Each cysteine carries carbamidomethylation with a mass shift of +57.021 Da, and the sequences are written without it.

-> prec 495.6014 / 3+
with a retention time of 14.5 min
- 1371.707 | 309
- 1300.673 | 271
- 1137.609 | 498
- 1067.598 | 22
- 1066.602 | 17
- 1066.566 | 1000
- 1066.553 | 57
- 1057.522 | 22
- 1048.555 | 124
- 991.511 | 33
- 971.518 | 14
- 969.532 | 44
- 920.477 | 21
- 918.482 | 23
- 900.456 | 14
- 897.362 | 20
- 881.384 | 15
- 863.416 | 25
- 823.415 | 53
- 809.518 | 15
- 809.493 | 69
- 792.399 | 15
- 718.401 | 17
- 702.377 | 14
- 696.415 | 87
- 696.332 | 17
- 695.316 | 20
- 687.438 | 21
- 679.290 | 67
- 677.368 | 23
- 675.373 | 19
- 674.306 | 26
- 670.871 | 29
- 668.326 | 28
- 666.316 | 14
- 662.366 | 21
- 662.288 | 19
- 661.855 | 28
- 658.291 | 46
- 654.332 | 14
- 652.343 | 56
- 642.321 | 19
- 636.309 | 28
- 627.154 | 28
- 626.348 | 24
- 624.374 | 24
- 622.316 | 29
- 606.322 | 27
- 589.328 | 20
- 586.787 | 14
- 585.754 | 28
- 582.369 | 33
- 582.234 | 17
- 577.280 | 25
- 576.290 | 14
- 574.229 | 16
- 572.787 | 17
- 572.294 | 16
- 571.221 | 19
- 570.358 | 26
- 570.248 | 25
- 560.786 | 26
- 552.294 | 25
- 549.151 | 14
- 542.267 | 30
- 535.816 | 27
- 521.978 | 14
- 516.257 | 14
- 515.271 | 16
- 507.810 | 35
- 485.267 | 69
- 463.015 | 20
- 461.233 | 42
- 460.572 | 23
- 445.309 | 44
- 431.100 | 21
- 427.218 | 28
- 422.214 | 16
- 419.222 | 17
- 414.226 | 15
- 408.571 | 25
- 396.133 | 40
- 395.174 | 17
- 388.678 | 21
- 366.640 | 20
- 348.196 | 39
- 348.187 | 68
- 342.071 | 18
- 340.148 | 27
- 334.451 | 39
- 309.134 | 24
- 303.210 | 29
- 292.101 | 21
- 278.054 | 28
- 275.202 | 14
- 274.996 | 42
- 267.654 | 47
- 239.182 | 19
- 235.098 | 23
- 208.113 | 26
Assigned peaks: 275.202 y2 +KK; 445.309 y4 +GI; 582.369 y5 +H; 696.415 y6 +N; 809.493 y7 +I; 969.532 y8 +C; 485.267 y8^2; 1066.566 y9 +P; 1137.609 y10 +A; 1300.673 y11 +Y; 1371.707 y12 +A; 348.187 b3 +IAY; 419.222 b4 +A; 560.786 y10-NH3^2; 642.321 y11-NH3^2; 658.291 b6-H2O; 422.214 INHG internal; 679.290 PCINHG internal
Peptide matches:
- IAYAPCINHGIKK, 99%
Mods: only the fixed ones | Molecular formula: C67H109N19O17S | Theoretical neutral mass: 1483.7970 Da | Precursor error: -9.8 ppm | Share of listed intensity explained: 56% | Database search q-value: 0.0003 | Peptide ends: one end was not made by the enzyme | Stretches of unproven order: G10-I11

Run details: The proteins had been digested by trypsin.